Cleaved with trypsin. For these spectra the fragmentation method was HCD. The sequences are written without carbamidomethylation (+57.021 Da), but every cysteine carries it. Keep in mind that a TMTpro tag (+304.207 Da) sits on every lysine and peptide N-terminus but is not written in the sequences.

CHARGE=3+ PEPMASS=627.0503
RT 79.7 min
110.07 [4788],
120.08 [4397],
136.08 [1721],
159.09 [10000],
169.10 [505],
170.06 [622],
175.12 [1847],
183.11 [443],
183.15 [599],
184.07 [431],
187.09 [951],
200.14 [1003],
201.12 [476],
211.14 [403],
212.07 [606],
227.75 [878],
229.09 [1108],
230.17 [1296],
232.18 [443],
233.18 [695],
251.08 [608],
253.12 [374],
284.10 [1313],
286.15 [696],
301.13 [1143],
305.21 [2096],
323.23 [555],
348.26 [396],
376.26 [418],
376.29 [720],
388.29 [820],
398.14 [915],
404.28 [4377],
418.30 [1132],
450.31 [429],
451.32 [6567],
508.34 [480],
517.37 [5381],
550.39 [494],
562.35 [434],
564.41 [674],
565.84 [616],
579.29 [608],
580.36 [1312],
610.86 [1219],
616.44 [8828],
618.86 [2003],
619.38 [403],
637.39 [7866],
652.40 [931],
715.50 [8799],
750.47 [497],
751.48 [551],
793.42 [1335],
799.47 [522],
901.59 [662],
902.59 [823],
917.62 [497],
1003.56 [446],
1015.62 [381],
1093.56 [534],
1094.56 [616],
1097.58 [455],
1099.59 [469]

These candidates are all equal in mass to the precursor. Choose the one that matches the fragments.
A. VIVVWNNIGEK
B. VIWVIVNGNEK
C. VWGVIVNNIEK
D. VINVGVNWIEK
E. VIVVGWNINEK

Best fit: A
Matched b and y ions: 10 for A, 4 for B, 3 for C, 4 for D and 6 for E.

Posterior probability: 0.99
Peak assignments: 159.09: W immonium | 616.44: b3 | 715.50: b4 | 637.39: y3 | 451.32: y1 | 517.37: b2 | 404.28: b1 | 305.21: tag ion | 580.36: y2 | 301.13: int(WN) | 229.09: int(NN) | 376.29: a1 | 286.15: int(VW) | 901.59: b5 | 750.47: y4 | 562.35: y2-18 | 619.38: y3-18 | 1015.62: b6